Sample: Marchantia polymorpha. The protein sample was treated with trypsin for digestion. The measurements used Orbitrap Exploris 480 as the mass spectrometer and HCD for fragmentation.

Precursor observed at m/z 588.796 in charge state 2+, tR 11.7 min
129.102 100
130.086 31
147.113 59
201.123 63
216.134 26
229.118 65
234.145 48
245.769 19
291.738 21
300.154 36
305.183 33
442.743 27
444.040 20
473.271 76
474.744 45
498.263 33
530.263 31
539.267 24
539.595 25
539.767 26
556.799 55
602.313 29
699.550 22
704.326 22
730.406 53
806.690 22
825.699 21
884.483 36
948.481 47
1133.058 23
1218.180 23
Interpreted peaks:
ion	m/z
y1-H2O	129.10
y5	473.27
b2	229.12
a2	201.12
y1	147.11
precursor-CH4SO 2+	556.80
y7	730.41
y2	234.15
y9	948.48
y9 2+	474.74
b3	300.15
y9-CH4SO	884.48
y3	305.18
y10-H2O 2+	530.26
y1-NH3	130.09
y6	602.31
y9-CH4SO 2+	442.74
y10 2+ M+1	539.77
y2-H2O	216.13
y10 2+	539.27
b6	704.33
Assignment: VEAM[Oxidation]KEPAASK
Match probability: 0.99
Mods: oxidation on M4; Chemical formula: C49H85N13O18S; Calculated mass: 1175.5856 Da; Observed mass: 1175.577 Da; Order not shown by the fragments: P7-A8